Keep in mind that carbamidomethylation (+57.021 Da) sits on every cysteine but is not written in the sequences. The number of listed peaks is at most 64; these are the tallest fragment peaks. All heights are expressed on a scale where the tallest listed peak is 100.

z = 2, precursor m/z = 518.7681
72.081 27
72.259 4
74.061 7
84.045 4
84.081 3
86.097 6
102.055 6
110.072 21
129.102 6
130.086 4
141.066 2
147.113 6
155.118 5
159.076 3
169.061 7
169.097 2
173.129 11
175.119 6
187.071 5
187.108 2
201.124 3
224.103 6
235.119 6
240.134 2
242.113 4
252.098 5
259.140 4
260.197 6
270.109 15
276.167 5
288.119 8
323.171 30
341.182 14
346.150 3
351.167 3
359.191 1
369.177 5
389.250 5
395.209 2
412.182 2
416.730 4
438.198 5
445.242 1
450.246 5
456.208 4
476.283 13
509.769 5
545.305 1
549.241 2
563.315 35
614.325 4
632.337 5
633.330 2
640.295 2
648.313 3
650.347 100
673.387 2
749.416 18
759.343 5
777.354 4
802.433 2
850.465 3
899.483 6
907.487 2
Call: EGTVSSSITR
P(correct): 99%
PTMs: none; Calculated monoisotopic mass: 1035.5197 Da; Precursor mass error: +1.9 ppm; Explained intensity: 64%; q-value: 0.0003; Protein match: Alpha amylase, catalytic domain protein (PBR_0328, D8DXX9); Residues: 491-500
Labelled peaks: 175.119 -> y1+; 276.167 -> y2+; 389.250 -> y3+; 476.283 -> y4+; 563.315 -> y5+; 650.347 -> y6+; 749.416 -> y7+; 850.465 -> y8+; 907.487 -> y9+; 187.071 -> b2+; 288.119 -> b3+; 259.140 -> y2-NH3+; 545.305 -> y5-H2O+; 632.337 -> y6-H2O+; 416.730 -> y8-H2O++; 445.242 -> y9-H2O++; 169.061 -> b2-H2O+; 270.109 -> b3-H2O+; 369.177 -> b4-H2O+; 456.208 -> b5-H2O+; 102.055 -> a1+; 159.076 -> a2+; 169.097 -> int VS-H2O; 173.129 -> int TV-CO; 187.108 -> int VS; 201.124 -> int TV; 72.081 -> imm(V); 74.061 -> imm(T); 84.045 -> imm(E-H2O); 86.097 -> imm(L/I)

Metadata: The sample was prepared from Segatella baroniae B14. Prevotella bryantii B14 was grown anaerobically with or without monensin (ethanol vehicle control) and sampled over 72 h for label-free proteomics. The design compares monensin-treated and control cultures across time points, with triplicate cultures. Experimental condition: strain: B14; material: cells; medium: M2-B. Digested with trypsin. Instrument: Q Exactive HF (fragmentation by HCD).